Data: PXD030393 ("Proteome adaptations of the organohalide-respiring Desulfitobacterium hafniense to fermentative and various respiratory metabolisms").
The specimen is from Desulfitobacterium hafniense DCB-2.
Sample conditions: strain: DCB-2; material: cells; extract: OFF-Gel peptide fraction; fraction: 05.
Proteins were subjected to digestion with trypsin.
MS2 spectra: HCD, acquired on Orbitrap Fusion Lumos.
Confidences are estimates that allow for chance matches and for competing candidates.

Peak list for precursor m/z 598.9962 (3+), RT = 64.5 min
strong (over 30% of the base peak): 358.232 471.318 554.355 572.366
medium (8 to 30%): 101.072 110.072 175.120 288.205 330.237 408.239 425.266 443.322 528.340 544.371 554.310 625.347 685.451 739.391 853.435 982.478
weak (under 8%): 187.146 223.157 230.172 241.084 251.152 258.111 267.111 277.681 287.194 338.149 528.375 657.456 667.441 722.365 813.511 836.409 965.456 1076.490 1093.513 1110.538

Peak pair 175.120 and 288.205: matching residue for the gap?
Observed 113.085, residue mass 113.084, matched to leucine or isoleucine (L/I).

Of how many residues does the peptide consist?
14 amino acid residues.

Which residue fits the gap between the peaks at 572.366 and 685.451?
They sit 113.085 apart, and that matches leucine or isoleucine (L/I) (residue mass 113.084).

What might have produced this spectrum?
[TMT6plex]-GAITIQENNAEHIR
Confidence in the match: 0.99

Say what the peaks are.
* 101.072 = imm Q
* 110.072 = imm H
* 175.120 = y1
* 223.157 = internal-HI-CO
* 230.172 = cleaved tag
* 251.152 = internal-HI
* 258.111 = internal-QE
* 267.111 = internal-EH
* 287.194 = b1
* 288.205 = y2
* 330.237 = a2
* 338.149 = internal-AEH
* 358.232 = b2
* 408.239 = y3-NH3
* 425.266 = y3
* 443.322 = a3
* 471.318 = b3
* 544.371 = a4
* 554.310 = y4
* 554.355 = b4-H2O
* 572.366 = b4
* 625.347 = y5
* 657.456 = a5
* 667.441 = b5-H2O
* 685.451 = b5
* 722.365 = y6-NH3
* 739.391 = y6
* 813.511 = b6
* 836.409 = y7-NH3
* 853.435 = y7
* 965.456 = y8-NH3
* 982.478 = y8
* 1093.513 = y9-NH3
* 1110.538 = y9